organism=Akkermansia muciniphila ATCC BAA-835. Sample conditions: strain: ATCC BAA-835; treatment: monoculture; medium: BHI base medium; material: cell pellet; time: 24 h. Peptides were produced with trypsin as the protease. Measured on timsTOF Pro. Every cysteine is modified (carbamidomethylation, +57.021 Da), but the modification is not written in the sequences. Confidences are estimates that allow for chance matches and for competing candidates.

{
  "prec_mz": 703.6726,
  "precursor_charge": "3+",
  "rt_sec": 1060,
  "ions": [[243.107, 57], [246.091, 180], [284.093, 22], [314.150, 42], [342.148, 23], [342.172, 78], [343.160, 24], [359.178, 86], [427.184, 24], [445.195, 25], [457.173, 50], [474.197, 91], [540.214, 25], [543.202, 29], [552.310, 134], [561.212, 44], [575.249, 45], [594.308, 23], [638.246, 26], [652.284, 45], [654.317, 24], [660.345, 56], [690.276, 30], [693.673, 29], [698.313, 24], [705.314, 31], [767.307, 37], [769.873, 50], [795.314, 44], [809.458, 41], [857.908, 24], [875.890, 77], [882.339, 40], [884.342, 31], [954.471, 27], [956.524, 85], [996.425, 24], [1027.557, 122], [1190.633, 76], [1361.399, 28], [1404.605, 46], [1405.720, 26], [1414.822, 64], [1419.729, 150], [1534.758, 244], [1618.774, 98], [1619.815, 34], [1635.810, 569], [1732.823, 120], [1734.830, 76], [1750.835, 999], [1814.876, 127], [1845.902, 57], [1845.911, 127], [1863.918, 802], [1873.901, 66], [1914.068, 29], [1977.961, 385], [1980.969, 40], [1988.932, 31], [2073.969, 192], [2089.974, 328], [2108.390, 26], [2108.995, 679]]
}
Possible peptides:
* MNIDTDTQYAFTRPIVSH	0.99
Formula: C92H141N25O30S | Monoisotopic mass: 2107.9997 Da | Precursor error: -1.8 ppm | Bonds covered: 13 of 17 | Protein match: Fructose-bisphosphate aldolase (Amuc_0721, B2UQ23) | Location: 270-287 | Measured neutral mass: 2107.996 Da | Order taken from the database: T7-Q8, T12-R13, P14-I15, S17-H18
Peak labels:
y2 243.11
b2 246.09
b3-NH3 342.15
y3 342.17
internal-NID 343.16
b3 359.18
internal-IDTD 445.20
b4-NH3 457.17
b4 474.20
y5 552.31
b5 575.25
b6 690.28
y7 809.46
y8 956.52
y9 1027.56
y10 1190.63
y12 1419.73
y13 1534.76
y14-NH3 1618.77
y14 1635.81
y15-H2O 1732.82
y15 1750.84
y16-H2O 1845.91
y16 1863.92
y17 1977.96
parent 2109.00